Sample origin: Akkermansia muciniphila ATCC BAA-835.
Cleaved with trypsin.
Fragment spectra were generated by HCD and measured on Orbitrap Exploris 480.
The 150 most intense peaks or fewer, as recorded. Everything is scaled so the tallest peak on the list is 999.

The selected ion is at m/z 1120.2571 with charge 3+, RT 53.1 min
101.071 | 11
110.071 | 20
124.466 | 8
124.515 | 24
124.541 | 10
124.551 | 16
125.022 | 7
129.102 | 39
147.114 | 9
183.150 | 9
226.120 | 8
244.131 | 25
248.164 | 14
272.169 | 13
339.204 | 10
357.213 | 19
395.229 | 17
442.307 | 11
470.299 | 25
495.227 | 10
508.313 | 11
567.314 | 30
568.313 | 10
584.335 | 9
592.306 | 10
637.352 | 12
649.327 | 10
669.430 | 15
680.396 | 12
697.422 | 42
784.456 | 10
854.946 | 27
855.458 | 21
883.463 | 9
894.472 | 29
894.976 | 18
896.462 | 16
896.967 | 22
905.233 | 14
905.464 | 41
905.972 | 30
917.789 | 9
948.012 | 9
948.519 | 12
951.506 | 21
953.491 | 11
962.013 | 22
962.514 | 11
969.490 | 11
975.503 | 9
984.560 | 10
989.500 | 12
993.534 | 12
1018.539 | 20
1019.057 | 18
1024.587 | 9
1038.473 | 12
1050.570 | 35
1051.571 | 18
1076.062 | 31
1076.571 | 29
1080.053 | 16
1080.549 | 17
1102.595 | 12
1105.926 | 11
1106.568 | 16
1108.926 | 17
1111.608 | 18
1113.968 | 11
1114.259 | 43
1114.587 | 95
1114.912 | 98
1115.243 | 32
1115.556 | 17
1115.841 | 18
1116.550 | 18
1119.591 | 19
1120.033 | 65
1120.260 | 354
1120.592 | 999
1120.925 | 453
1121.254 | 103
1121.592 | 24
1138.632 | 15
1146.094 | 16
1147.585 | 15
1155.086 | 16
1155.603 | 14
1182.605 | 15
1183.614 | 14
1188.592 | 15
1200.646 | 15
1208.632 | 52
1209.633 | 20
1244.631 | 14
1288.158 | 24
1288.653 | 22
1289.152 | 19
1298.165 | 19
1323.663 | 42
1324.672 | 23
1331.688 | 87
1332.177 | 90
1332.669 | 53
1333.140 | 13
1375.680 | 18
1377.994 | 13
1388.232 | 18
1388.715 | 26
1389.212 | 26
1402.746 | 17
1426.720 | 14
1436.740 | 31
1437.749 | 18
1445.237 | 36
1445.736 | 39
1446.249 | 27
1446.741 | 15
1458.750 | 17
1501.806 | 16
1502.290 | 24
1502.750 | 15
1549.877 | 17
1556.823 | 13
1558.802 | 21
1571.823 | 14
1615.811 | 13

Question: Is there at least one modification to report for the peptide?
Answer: No, nothing to report.

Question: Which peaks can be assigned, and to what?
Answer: 147.114 y(1) +K | 248.164 y(2) +T | 395.229 y(3) +F | 508.313 y(4) +L | 637.352 y(5) +E | 993.534 y(8) +PMK | 1050.570 y(9) +G | 1208.632 y(11) +SA | 1323.663 y(12) +D | 1436.740 y(13) +L | 894.472 y(16)++ +HTL | 1080.053 y(19)++ +EEI | 1244.631 y(22)++ +LTD | 1288.158 y(23)++ +S | 1331.688 y(24)++ +S | 1388.232 y(25)++ +I | 1445.237 y(26)++ +N | 1615.811 y(29)++ +DLL | 244.131 b(2) +KD | 357.213 b(3) +L | 470.299 b(4) +L | 584.335 b(5) +N | 697.422 b(6) +I | 784.456 b(7) +S | 984.560 b(9) +SL | 1200.646 b(11) +TD | 1458.750 b(13) +EE | 1571.823 b(14) +I | 854.946 b(15)++ +H | 905.464 b(16)++ +T | 962.013 b(17)++ +L | 1018.539 b(18)++ +L | 1076.062 b(19)++ +D | 1155.086 b(21)++ +SA | 129.102 y(1)-H2O | 226.120 b(2)-H2O | 339.204 b(3)-H2O | 567.314 b(5)-NH3 | 680.396 b(6)-NH3 | 592.306 b(11)-NH3++ | 896.462 b(16)-H2O++ | 896.967 b(16)-NH3++ | 953.491 b(17)-NH3++ | 1146.094 b(21)-H2O++ | 669.430 a(6) | 1114.259 precursor-H2O+++ | 1120.260 precursor+++ | 110.071 imm. H | 568.313 b(5)-NH3 isotope | 894.976 y(16)++ isotope | 905.972 b(16)++ isotope | 962.514 b(17)++ isotope | 1051.571 y(9) isotope | 1076.571 b(19)++ isotope | 1080.549 y(19)++ isotope | 1114.587 precursor-H2O+++ isotope | 1114.912 precursor-H2O+++ 2nd isotope | 1115.243 precursor-H2O+++ 3rd isotope | 1120.592 precursor+++ isotope | 1120.925 precursor+++ 2nd isotope | 1121.254 precursor+++ 3rd isotope | 1209.633 y(11) isotope | 1288.653 y(23)++ isotope | 1289.152 y(23)++ 2nd isotope | 1324.672 y(12) isotope | 1437.749 y(13) isotope | 1445.736 y(26)++ isotope | 1446.249 y(26)++ 2nd isotope | 1446.741 y(26)++ 3rd isotope

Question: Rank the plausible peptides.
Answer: {"KDLLNISSLTDEEIHTLLDSAGPMKELFTK": "almost certain"}

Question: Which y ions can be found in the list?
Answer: y1, y2, y3, y4, y5, y8, y9, y11, y12, y13, y16, y19, y22, y23, y24, y25, y26 and y29.

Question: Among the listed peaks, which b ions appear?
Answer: b2, b3, b4, b5, b6, b7, b9, b11, b13, b14, b15, b16, b17, b18, b19 and b21.

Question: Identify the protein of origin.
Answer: Aspartate carbamoyltransferase catalytic subunit (pyrB, B2ULR3), residues 6 to 35.